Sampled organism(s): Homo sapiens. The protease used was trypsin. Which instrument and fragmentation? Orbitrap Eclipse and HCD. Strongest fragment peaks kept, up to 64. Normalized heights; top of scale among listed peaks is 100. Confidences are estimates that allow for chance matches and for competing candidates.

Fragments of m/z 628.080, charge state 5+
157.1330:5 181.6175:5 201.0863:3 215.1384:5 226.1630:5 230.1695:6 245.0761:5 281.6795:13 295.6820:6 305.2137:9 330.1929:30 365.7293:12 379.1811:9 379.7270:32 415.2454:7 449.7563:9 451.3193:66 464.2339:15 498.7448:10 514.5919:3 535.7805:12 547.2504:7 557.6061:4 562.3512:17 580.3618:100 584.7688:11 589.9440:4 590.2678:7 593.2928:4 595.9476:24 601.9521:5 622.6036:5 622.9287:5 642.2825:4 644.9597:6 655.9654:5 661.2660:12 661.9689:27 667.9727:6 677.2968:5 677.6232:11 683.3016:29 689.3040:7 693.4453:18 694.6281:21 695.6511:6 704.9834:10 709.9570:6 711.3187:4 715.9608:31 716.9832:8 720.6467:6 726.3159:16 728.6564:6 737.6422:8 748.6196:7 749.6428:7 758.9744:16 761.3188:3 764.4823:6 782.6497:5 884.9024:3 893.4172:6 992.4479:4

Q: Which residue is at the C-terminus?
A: K = lysine.

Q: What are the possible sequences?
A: [+304.2071]-RES[+79.9663]VAS[+79.9663]GDDRAEEDM[+15.9949]DEAIEK[+304.2071]
P(correct): 0.99
Other candidates: n/a

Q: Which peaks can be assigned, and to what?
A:
| m/z | ion |
|---|---|
| 580.3618 | y2 |
| 451.3193 | y1 |
| 379.7270 | b4-H3PO4++ |
| 330.1929 | b3-H3PO4++ |
| 693.4453 | y3 |
| 562.3512 | y2-H2O |
| 464.2339 | b5++ |
| 281.6795 | y2-H2O++ |
| 661.2660 | b14+++ |
| 584.7688 | b8-H3PO4++ |
| 498.7448 | b6-H3PO4++ |
| 379.1811 | b3++ |
| 305.2137 | cleaved tag |
| 748.6196 | b16+++ |
| 415.2454 | b5-H3PO4++ |
| 295.6820 | b2++ |
| 764.4823 | y4 |
| 245.0761 | internal ED |
| 622.9287 | b13+++ |
| 226.1630 | y1++ |
| 642.2825 | b9-H3PO4++ |
| 201.0863 | internal AE |

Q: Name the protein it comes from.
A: Microtubule-associated protein 1B (MAP1B, P46821), residues 990 to 1010.

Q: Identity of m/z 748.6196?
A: The ion at m/z 748.6196 is b16+++, corresponding to the first 16 residues (RESVASGDDRAEEDMD), charge 3+.

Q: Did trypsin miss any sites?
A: The chain stayed uncut after R1 and R10, which makes 2.

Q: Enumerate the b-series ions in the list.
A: b2, b3, b5, b13, b14 and b16.